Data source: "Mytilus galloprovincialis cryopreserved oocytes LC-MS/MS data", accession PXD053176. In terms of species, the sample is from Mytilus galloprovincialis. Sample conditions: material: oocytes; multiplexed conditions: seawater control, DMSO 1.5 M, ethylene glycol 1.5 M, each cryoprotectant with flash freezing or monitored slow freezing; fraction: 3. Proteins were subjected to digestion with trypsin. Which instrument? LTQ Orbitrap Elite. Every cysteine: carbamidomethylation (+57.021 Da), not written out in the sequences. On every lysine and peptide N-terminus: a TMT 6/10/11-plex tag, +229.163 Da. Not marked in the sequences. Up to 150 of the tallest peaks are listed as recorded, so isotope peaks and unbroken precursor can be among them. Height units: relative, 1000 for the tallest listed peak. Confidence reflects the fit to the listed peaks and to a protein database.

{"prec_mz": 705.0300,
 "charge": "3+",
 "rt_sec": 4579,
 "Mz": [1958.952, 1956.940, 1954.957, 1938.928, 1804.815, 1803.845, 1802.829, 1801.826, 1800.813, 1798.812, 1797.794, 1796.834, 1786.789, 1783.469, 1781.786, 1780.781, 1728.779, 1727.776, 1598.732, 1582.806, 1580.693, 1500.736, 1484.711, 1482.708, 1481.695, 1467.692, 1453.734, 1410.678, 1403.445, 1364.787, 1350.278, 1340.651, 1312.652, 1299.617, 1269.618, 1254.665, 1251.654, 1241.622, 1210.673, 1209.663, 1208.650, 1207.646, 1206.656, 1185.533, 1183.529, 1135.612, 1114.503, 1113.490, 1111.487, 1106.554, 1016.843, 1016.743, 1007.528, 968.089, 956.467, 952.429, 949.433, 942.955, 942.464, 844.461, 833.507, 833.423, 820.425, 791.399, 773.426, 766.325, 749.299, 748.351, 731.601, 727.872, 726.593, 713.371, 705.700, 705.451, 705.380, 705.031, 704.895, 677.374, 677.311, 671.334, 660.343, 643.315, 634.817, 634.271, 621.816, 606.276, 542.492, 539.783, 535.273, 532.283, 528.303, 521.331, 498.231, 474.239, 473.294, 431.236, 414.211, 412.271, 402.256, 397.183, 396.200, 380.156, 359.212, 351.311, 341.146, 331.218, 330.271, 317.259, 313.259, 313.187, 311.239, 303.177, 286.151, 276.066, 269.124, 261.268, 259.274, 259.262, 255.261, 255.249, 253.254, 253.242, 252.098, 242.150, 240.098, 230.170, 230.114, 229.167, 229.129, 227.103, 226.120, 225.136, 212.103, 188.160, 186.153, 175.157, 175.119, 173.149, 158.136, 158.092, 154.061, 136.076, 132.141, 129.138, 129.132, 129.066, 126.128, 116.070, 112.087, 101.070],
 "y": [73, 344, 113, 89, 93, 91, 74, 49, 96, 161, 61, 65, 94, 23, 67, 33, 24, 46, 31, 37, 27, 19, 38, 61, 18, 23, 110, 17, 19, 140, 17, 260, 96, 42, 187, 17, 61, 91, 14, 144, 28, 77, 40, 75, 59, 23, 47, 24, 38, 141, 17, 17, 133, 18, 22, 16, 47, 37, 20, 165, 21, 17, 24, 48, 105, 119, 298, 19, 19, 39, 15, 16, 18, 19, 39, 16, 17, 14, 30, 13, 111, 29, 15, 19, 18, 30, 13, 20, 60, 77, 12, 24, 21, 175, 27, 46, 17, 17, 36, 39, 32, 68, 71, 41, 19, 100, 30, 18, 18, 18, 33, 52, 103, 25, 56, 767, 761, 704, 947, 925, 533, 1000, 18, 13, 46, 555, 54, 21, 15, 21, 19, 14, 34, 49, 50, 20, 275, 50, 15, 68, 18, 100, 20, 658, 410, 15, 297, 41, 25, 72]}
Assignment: EDCDKYALQTQQR
Confidence: 99%
Runners-up: n/a
Modified residues: only the fixed ones
Theoretical neutral mass: 2112.0675 Da
Precursor error: +0.3 ppm
Intensity explained: 34%
Bonds covered: 12 of 12
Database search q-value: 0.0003
Measured neutral mass: 2112.068 Da
Stretches of unproven order: none
Fragment annotation:
129.14,tag reporter
230.17,cleaved tag
129.13,tag reporter
749.30,b4
126.13,tag reporter
175.12,y1
1340.65,b7
1269.62,b6
474.24,b2
844.46,y7
1106.55,b5
1364.79,y9
1007.53,y8
660.34,y5
1453.73,b8
773.43,y6
286.15,y2-17
136.08,imm Y
331.22,a1
1312.65,a7
1241.62,a6
532.28,y4
101.07,imm Q
359.21,b1
158.09,y1-17
303.18,y2
791.40,b9(2+)
431.24,y3
606.28,a3
643.32,y5-17
112.09,imm R-17
820.43,y11(2+)
705.45,internal KYAL
634.27,b3
748.35,internal DCDK
313.19,internal ALQ
414.21,y3-17
705.03,precursor(3+)